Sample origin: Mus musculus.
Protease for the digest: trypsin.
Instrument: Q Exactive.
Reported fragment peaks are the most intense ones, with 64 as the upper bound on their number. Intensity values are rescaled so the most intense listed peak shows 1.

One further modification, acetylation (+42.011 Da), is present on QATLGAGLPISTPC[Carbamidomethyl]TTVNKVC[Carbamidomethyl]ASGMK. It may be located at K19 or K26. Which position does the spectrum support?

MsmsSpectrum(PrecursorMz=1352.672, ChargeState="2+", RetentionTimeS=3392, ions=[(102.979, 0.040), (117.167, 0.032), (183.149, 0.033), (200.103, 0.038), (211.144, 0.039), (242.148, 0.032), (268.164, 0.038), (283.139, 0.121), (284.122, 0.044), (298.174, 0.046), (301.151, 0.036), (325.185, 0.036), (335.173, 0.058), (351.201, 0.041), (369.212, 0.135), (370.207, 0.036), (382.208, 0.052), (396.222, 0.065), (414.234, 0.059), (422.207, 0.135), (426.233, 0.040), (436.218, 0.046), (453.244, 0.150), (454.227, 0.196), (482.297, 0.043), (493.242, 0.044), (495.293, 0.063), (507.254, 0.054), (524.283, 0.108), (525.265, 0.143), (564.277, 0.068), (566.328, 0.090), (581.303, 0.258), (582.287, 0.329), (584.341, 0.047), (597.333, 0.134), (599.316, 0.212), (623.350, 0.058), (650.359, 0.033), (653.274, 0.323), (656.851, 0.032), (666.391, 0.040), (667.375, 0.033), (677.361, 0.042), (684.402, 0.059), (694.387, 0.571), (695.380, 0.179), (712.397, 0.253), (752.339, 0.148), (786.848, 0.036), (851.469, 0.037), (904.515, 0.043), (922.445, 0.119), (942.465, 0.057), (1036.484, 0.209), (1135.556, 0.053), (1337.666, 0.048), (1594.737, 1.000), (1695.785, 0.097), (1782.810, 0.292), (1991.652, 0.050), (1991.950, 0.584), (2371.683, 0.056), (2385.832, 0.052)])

So it is K19: QATLGAGLPISTPC[Carbamidomethyl]TTVNK[Acetyl]VC[Carbamidomethyl]ASGMK. K19 accounts for y4 at 422.207, y6 at 653.274 and y7 at 752.339, which K26 cannot do.

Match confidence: 0.99
What each peak is: [(335.173, "y3"), (422.207, "y4"), (493.242, "y5"), (653.274, "y6"), (752.339, "y7"), (922.445, "y8"), (1036.484, "y9"), (1135.556, "y10"), (1337.666, "y12"), (1594.737, "y14"), (1695.785, "y15"), (1782.810, "y16"), (200.103, "b2"), (301.151, "b3"), (414.234, "b4"), (599.316, "b7"), (712.397, "b8"), (283.139, "b3-H2O"), (284.122, "b3-NH3"), (396.222, "b4-H2O"), (453.244, "b5-H2O"), (454.227, "b5-NH3"), (524.283, "b6-H2O"), (525.265, "b6-NH3"), (581.303, "b7-H2O"), (582.287, "b7-NH3"), (694.387, "b8-H2O"), (904.515, "b10-H2O"), (684.402, "a8"), (183.149, "LP-CO internal"), (211.144, "LP internal"), (242.148, "LGA internal"), (268.164, "GLP internal"), (298.174, "PIS internal")]